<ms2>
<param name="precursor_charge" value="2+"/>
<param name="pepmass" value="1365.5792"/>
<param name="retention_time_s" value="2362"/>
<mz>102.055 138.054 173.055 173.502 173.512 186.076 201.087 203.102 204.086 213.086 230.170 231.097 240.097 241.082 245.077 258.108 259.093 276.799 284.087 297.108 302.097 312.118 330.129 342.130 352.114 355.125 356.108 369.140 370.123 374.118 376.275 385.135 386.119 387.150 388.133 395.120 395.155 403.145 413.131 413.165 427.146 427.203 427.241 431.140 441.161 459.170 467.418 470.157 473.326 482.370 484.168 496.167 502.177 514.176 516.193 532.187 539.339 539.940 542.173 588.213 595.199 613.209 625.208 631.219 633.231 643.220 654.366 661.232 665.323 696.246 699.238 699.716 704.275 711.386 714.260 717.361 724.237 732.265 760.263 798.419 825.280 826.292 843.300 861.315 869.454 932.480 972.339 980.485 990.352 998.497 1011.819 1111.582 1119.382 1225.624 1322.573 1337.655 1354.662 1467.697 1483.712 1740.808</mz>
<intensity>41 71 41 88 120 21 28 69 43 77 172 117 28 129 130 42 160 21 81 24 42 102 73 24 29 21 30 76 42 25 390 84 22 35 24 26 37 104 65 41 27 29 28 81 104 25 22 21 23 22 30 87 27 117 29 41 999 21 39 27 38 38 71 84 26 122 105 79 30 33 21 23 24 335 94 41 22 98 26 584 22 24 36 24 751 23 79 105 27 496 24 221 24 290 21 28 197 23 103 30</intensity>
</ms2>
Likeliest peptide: TEGDEEAEEEQEENLEASGDYK(+229.16) (99%)
PTMs: a TMT 6/10/11-plex tag on K22; Chemical formula: C108[13C]4H169N26[15N]O52; Monoisotopic mass: 2729.1514 Da; Mass error: -2.8 ppm; Backbone bonds with an ion: 18 of 21; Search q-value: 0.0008; Protein match: X-ray repair cross-complementing protein 6 (XRCC6, P12956); Position in protein: 10-31; Taxon: Homo sapiens; Neutral mass: 2729.144 Da
Assignments:
imm. E	102.055
internal GD	173.055
internal EA	201.087
a2	203.102
b2-H2O	213.086
tag ion	230.170
b2	231.097
internal EQ-H2O	240.097
internal EE-H2O	241.082
internal DE	245.077
internal EQ	258.108
internal EE	259.093
internal EGD-H2O	284.087
internal EGD	302.097
internal EEA-H2O	312.118
internal EEA	330.129
internal DEE-H2O	356.108
internal EEQ-H2O	369.140
internal EEE-H2O	370.123
internal DEE	374.118
y1	376.275
b4-H2O	385.135
internal EEQ	387.150
internal EEE	388.133
b4	403.145
internal EGDE	431.140
internal EEAE	459.170
b5-H2O	514.176
internal EEEQ	516.193
b5	532.187
y2	539.339
a6	633.231
b6-H2O	643.220
y3	654.366
b6	661.232
a7	704.275
y4	711.386
b7-H2O	714.260
b7	732.265
y5	798.419
b8-H2O	843.300
b8	861.315
y6	869.454
b9-H2O	972.339
y7-H2O	980.485
b9	990.352
y7	998.497
y8	1111.582
y9	1225.624
y10	1354.662
y11	1483.712
y13	1740.808

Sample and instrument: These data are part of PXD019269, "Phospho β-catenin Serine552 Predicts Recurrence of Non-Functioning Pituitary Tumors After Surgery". The sample was prepared from Homo sapiens. Conditions of this sample: material: pituitary tumour tissue; clinical group: non-functioning pituitary tumour; extract: TiO2 phosphopeptide enrichment; tmt channels: non-invasive/non-recurrent (126), invasive (127, 129), recurrent (130); fraction: bRPLC fraction 7. Proteolysis: trypsin. Which instrument and fragmentation? LTQ Orbitrap and HCD.